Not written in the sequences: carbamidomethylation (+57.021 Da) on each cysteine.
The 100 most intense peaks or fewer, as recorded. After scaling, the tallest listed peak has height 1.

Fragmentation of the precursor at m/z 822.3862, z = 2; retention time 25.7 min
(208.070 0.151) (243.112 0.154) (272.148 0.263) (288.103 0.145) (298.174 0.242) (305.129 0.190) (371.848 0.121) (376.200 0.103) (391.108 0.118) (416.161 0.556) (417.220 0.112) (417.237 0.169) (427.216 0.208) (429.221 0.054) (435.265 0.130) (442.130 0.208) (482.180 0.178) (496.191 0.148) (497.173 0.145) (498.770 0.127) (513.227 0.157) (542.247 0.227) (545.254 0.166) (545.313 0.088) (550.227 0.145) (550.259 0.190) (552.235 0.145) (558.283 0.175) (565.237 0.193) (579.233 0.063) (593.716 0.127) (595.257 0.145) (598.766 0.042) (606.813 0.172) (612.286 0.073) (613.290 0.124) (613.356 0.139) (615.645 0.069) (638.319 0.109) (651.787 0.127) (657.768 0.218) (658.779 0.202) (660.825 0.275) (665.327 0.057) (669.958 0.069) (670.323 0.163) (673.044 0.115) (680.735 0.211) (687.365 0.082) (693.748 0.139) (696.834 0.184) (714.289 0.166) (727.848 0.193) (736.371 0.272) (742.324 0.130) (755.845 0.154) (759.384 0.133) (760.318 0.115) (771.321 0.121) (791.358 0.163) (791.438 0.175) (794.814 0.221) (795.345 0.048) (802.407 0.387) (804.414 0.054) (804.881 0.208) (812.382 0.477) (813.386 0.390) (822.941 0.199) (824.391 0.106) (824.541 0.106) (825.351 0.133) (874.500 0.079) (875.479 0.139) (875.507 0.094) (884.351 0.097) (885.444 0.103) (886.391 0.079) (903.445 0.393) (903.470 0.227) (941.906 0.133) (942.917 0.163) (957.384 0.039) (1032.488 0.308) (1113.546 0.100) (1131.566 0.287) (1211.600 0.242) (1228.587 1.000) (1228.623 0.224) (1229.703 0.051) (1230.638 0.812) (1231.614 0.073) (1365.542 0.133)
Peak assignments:
  288.103 b2
  416.161 b3
  496.191 b4-NH3
  542.247 int PVETD
  545.313 y5
  595.257 b5-NH3
  612.286 b5
  670.323 y13-NH3^2
  687.365 y7
  802.407 y8
  825.351 b7-NH3
  885.444 y9-H2O
  903.445 y9
  957.384 b8
  1032.488 y10
  1113.546 y11-H2O
  1131.566 y11
  1211.600 y12-NH3
  1228.623 y12
Candidate peptides: {"(+42.01)-MNQPVETDAAQQAAK": "99%"}
Modified residues: acetylation on the N-terminus
Formula: C67H110N20O26S
Monoisotopic mass: 1642.7621 Da
Error: -2.6 ppm
Matched intensity: 23%
Bonds covered: 8 of 14
Protein match: Uncharacterized protein (CCNA_03515, A0A0H3CCG4)
Species: Caulobacter vibrioides
Measured neutral mass: 1642.758 Da

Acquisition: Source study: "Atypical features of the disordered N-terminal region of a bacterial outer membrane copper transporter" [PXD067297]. Organism(s): Caulobacter vibrioides NA1000. Sample details: strain: NA1000; medium: PYE. Cleavage enzyme: trypsin. Instrument | timsTOF Pro.